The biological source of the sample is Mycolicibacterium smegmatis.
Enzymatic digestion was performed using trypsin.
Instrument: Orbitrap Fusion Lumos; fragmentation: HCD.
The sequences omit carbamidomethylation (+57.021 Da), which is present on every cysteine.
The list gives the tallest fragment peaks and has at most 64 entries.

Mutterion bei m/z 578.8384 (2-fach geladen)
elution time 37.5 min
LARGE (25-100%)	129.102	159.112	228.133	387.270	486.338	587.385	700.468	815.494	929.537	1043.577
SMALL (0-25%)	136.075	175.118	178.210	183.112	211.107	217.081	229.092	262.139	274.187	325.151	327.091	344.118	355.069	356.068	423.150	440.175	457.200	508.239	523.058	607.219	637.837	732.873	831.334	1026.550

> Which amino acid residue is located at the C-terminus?
Residue: arginine (R).

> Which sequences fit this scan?
INNDLTVIVR
ID confidence: 99%

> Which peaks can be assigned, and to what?
y1	175.118
b2-NH3	211.107
b2	228.133
internal NN	229.092
y2	274.187
b3-NH3	325.151
internal NND	344.118
y3	387.270
b4-NH3	440.175
b4	457.200
y4	486.338
y5	587.385
y6	700.468
y7	815.494
y8	929.537
y9-NH3	1026.550
y9	1043.577

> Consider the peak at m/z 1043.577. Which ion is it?
The peak at m/z 1043.577 comes from y9, that is, the last 9 residues (NNDLTVIVR), charge 1+.

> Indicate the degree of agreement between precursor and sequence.
The expected m/z is 578.8379, making the error +0.9 ppm.

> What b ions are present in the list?
b2 and b4.

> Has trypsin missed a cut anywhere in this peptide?
Missed sites: 0.